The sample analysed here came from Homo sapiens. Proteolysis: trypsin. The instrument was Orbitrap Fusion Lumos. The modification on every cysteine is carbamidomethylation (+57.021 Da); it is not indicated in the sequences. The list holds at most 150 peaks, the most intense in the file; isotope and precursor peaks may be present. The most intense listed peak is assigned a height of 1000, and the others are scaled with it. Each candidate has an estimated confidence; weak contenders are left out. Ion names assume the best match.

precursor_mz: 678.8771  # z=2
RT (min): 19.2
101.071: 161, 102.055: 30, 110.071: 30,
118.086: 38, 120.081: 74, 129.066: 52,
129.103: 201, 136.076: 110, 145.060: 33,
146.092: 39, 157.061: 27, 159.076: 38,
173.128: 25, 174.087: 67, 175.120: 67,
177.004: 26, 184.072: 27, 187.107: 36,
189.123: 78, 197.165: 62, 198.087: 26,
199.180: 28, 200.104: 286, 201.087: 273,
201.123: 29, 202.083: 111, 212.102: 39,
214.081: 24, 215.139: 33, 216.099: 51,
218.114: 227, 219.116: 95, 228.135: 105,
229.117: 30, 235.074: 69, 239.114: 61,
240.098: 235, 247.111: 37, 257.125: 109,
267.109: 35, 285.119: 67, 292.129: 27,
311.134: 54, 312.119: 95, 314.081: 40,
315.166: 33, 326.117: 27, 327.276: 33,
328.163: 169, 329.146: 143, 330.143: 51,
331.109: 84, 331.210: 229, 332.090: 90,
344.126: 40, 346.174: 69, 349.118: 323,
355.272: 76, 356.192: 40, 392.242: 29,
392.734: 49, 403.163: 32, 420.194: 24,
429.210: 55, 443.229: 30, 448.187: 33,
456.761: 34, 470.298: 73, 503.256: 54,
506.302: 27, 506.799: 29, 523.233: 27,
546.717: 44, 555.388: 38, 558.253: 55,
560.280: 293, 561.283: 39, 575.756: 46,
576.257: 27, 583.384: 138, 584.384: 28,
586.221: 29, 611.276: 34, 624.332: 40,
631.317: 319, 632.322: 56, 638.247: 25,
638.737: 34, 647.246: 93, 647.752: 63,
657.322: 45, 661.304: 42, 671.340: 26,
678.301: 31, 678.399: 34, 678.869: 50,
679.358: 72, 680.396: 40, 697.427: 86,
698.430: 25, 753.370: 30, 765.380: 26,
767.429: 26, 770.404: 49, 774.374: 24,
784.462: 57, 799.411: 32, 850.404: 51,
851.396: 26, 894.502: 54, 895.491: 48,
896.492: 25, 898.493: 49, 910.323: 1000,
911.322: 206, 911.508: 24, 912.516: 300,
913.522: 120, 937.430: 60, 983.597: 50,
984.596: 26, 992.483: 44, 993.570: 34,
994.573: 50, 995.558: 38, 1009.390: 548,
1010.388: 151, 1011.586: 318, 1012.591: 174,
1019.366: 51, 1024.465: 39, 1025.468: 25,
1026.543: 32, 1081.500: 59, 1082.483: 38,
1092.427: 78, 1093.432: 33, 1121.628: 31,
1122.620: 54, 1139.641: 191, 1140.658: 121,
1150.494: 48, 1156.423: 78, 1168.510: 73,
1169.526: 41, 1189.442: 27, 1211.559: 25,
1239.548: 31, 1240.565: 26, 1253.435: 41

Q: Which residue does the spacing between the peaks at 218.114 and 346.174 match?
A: The residue matching the gap of 128.060 is glutamine (Q), residue mass 128.059.

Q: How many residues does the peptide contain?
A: 12 residues in total.

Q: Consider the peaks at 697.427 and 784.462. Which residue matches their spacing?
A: Spacing 87.035 -> serine (S), residue mass 87.032.

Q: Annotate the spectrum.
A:
| m/z | ion |
|---|---|
| 101.071 | immonium Q |
| 200.104 | y2-H2O+ |
| 201.087 | y2-NH3+ |
| 218.114 | y2+ |
| 315.166 | int. INS |
| 327.276 | a3+ |
| 328.163 | y3-H2O+ |
| 329.146 | y3-NH3+ |
| 330.143 | int. NSQ |
| 346.174 | y3+ |
| 355.272 | b3+ |
| 356.192 | int. QVQ |
| 392.734 | b7++ |
| 429.210 | int. NSQV |
| 443.229 | int. INSQ |
| 456.761 | b8++ |
| 470.298 | b4+ |
| 506.302 | b9++ |
| 506.799 | b9++ isotope |
| 555.388 | a5+ |
| 583.384 | b5+ |
| 584.384 | b5+ isotope |
| 697.427 | b6+ |
| 698.430 | b6+ isotope |
| 767.429 | b7-NH3+ |
| 774.374 | y7+ |
| 784.462 | b7+ |
| 894.502 | b8-H2O+ |
| 895.491 | b8-NH3+ |
| 896.492 | b8-NH3+ isotope |
| 912.516 | b8+ |
| 913.522 | b8+ isotope |
| 983.597 | a9+ |
| 984.596 | a9+ isotope |
| 993.570 | b9-H2O+ |
| 994.573 | b9-NH3+ |
| 1011.586 | b9+ |
| 1012.591 | b9+ isotope |
| 1121.628 | b10-H2O+ |
| 1122.620 | b10-NH3+ |
| 1139.641 | b10+ |

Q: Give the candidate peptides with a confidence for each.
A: KILDINSQVQQA - very strong

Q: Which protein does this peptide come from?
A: Sperm equatorial segment protein 1 (SPESP1, Q6UW49), residues 229 to 240.